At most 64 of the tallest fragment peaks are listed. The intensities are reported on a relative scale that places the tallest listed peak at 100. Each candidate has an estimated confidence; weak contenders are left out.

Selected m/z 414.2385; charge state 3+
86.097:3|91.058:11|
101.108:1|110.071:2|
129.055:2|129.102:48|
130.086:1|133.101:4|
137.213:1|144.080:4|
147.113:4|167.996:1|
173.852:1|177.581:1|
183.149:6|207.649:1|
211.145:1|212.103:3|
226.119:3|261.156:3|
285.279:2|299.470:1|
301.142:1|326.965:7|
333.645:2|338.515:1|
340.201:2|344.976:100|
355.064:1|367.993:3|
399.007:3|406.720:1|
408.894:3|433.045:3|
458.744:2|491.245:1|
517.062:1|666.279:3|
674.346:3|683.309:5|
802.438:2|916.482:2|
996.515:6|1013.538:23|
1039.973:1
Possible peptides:
1. KVPNKNDALNK 0.99
Monoisotopic mass: 1239.6935 Da | Explained intensity: 35% | Cleavages seen: 6 of 10 | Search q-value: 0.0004 | Protein match: Protein involved in gliding motility SprD (SAMN05444388_108159, A0A1M5RII7) | Measured neutral mass: 1239.694 Da | Stretches of unproven order: K1-V2, N6-L9
Fragment ions: {"y1-H2O": 129.102, "y9": 1013.538, "y9-NH3": 996.515, "y1": 147.113, "y6": 674.346, "imm L/I": 86.097, "y2": 261.156, "y8++": 458.744, "y8": 916.482, "y7": 802.438, "y1-NH3": 130.086, "y9+++": 338.515, "a1": 101.108, "b2-NH3": 211.145}

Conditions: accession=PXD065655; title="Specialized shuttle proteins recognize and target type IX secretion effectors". Species of origin: Flavobacterium johnsoniae. Conditions of this sample: strain: CJ1827 (streptomycin-resistant derivative of ATCC 17061); material: cell lysate; medium: Casitone Yeast Extract (CYE); extract: anti-GFP co-immunoprecipitation after DSSO cross-linking. Digestion: trypsin. MS used: Q Exactive Plus. Fragment m/z values are singly charged equivalents where a charge could be assigned, and as recorded otherwise.